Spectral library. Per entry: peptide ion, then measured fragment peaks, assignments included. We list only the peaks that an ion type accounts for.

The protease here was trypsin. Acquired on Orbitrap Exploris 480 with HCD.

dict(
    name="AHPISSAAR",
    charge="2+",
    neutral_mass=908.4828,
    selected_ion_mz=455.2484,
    masses=[701.393, 209.103, 181.108, 491.257, 110.071, 183.149, 604.341, 175.119, 351.201, 684.369, 683.382, 410.725, 211.144, 419.730, 298.176, 404.225, 474.231, 527.283, 229.130, 317.145],
    heights=[100, 58, 22, 12, 9, 6, 6, 5, 5, 4, 4, 2, 2, 2, 2, 1, 1, 1, 1, 1],
    assignment=["y7", "b2", "a2", "y5", "imm H", "int PI-CO", "y6", "y1", "y7 2+", "y7-NH3", "y7-H2O", "y8-H2O 2+", "int PI", "y8 2+", "int PIS", "y4", "y5-NH3", "int PISSAA", "y2-NH3", "int SSAA"]
)
Estimated confidence: very strong, 99%

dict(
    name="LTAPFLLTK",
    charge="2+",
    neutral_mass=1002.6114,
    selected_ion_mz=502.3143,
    masses=[197.129, 718.449, 187.144, 789.486, 358.213, 359.729, 120.081, 215.139, 129.102, 890.535, 361.245, 147.113, 245.129, 474.329, 268.166, 621.397, 429.251, 471.297, 248.161, 217.134, 130.086, 316.165],
    heights=[100, 84, 62, 59, 50, 48, 39, 34, 30, 29, 27, 25, 25, 24, 22, 20, 18, 18, 16, 15, 13, 12],
    assignment=["b2-H2O", "y6", "a2", "y7", "int PFL", "y6 2+", "imm F", "b2", "y1-H2O", "y8", "y3", "y1", "int PF", "y4", "b3-H2O", "y5", "int APFL", "int PFLL", "y2", "int PF-CO", "y1-NH3", "int APF"]
)
Estimated confidence: very strong, 99%

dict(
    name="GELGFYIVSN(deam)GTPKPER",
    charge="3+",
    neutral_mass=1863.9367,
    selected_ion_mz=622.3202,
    masses=[136.076, 986.490, 1085.558, 187.071, 120.081, 784.431, 493.749, 249.160, 899.458, 626.362, 368.161, 543.283, 159.076, 277.155, 401.215, 185.165, 599.825, 450.233, 311.139, 481.244, 283.145, 175.119, 1198.643, 681.357, 318.181, 300.156, 226.155, 383.714, 213.160, 357.176],
    heights=[100, 98, 58, 51, 48, 45, 41, 39, 38, 38, 36, 33, 30, 27, 26, 21, 18, 18, 17, 15, 14, 12, 12, 11, 11, 10, 10, 10, 9, 9],
    assignment=["imm Y", "y9", "y10", "b2", "imm F", "y7", "y9 2+", "int YI-CO", "y8", "y5", "int GFY", "y10 2+", "a2", "int YI", "y3", "int IV-CO", "y11 2+", "y8 2+", "int FY", "int LGFY", "int FY-CO", "y1", "y11", "y12 2+", "int LGF", "b3", "int PK", "y7-H2O 2+", "int IV", "b4"]
)
Estimated confidence: very strong, 99%

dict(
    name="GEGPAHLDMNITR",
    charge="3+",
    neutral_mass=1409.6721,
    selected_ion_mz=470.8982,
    masses=[159.076, 862.444, 749.360, 187.071, 110.071, 500.255, 612.811, 634.333, 503.293, 175.119, 276.167, 999.504, 127.086, 1070.541, 155.081, 389.250, 363.177, 186.123, 251.151, 584.300, 223.155, 209.103, 486.267, 535.773, 306.156, 259.140, 732.336, 617.306, 244.093, 668.324],
    heights=[100, 72, 66, 51, 50, 48, 48, 42, 26, 22, 22, 22, 21, 18, 17, 16, 15, 14, 12, 11, 10, 7, 7, 7, 7, 7, 6, 5, 4, 4],
    assignment=["a2", "y7", "y6", "b2", "imm H", "y8 2+", "y11 2+", "y5", "y4", "y1", "y2", "y8", "int GP-CO", "y9", "int GP", "y3", "int GPAH", "y3-H2O 2+", "int HL", "y10 2+", "int HL-CO", "int AH", "y4-NH3", "y9 2+", "int PAH", "y2-NH3", "y6-NH3", "y5-NH3", "b3", "y12-H2O 2+"]
)
Estimated confidence: very strong, 99%

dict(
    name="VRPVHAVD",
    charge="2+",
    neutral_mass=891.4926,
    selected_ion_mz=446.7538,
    masses=[295.182, 330.701, 589.357, 110.071, 452.298, 660.394, 143.118, 171.113, 632.398, 561.361, 239.151, 233.114, 424.303, 209.104, 256.177, 380.234, 441.209, 637.333, 405.224],
    heights=[100, 41, 21, 21, 18, 12, 9, 8, 7, 7, 6, 6, 5, 4, 3, 2, 2, 1, 1],
    assignment=["b5 2+", "b6 2+", "b5", "imm H", "b4", "b6", "int AV-CO", "int AV", "a6", "a5", "b2-NH3", "y2", "a4", "int HA", "b2", "b7 2+", "y4", "y6", "int PVHA"]
)
Estimated confidence: strong, 95%

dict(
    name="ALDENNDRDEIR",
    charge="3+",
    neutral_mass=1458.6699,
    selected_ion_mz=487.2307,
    masses=[638.281, 157.133, 580.768, 288.203, 175.119, 694.824, 516.247, 344.691, 185.128, 629.769, 417.246, 571.763, 217.082, 629.277, 532.273, 245.077, 158.092, 229.118, 507.732, 271.178, 786.374, 1014.462, 900.415, 459.224, 201.123],
    heights=[100, 57, 30, 23, 14, 13, 12, 11, 10, 10, 7, 7, 4, 4, 3, 3, 2, 2, 2, 2, 2, 2, 2, 2, 2],
    assignment=["y10 2+", "a2", "y9 2+", "y2", "y1", "y11 2+", "y8 2+", "y5 2+", "b2", "y10-NH3 2+", "y3", "y9-H2O 2+", "int DE-CO", "y10-H2O 2+", "y4", "int DE", "y1-NH3", "int LD", "y8-NH3 2+", "y2-NH3", "y6-NH3", "y8-NH3", "y7-NH3", "y7 2+", "int LD-CO"]
)
Estimated confidence: very strong, 99%